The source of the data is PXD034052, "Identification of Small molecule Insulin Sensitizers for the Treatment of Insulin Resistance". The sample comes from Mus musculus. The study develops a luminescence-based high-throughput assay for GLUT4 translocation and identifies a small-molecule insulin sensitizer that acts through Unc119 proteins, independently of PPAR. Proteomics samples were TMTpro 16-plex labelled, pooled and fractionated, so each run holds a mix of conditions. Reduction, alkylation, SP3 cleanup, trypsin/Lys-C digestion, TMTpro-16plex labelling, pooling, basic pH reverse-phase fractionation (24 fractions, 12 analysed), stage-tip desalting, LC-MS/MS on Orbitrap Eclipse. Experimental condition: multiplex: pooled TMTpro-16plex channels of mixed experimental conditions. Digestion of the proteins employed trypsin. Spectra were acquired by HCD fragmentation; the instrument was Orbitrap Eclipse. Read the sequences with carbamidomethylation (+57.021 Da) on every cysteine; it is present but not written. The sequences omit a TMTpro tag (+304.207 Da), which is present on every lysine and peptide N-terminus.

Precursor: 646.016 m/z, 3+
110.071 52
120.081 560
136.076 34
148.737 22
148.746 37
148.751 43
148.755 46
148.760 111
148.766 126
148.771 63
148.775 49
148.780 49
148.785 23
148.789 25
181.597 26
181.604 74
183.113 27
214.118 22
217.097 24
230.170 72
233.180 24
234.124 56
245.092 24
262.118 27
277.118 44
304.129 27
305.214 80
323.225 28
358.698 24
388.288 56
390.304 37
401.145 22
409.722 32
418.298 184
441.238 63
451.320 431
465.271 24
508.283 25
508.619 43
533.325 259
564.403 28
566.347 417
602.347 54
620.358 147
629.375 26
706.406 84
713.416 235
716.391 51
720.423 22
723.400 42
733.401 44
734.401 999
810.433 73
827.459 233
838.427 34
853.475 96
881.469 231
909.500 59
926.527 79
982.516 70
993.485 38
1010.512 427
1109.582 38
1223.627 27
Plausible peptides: {"LDSNFEVNFDK": "confident, 99%"}
Modified residues: only the fixed ones
Calculated mass: 1935.0235 Da
Explained intensity: 77%
Cleavages seen: 10 of 10
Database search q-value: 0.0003
Protein match: Intermembrane lipid transfer protein VPS13C (Vps13c, Q8BX70)
Precursor neutral mass: 1935.026 Da
Annotated peaks: immonium F (120.081); internal-VN (214.118); internal-NF-CO (234.124); internal-NF (262.118); internal-FE (277.118); whole tag (305.214); a1 (390.304); b1 (418.298); y1 (451.320); b2 (533.325); y2 (566.347); b3-H2O (602.347); b3 (620.358); a4 (706.406); y3 (713.416); b4-H2O (716.391); b4 (734.401); y4-NH3 (810.433); y4 (827.459); a5 (853.475); b5 (881.469); y5-NH3 (909.500); y5 (926.527); a6 (982.516); b6-NH3 (993.485); b6 (1010.512); b7 (1109.582); b8 (1223.627)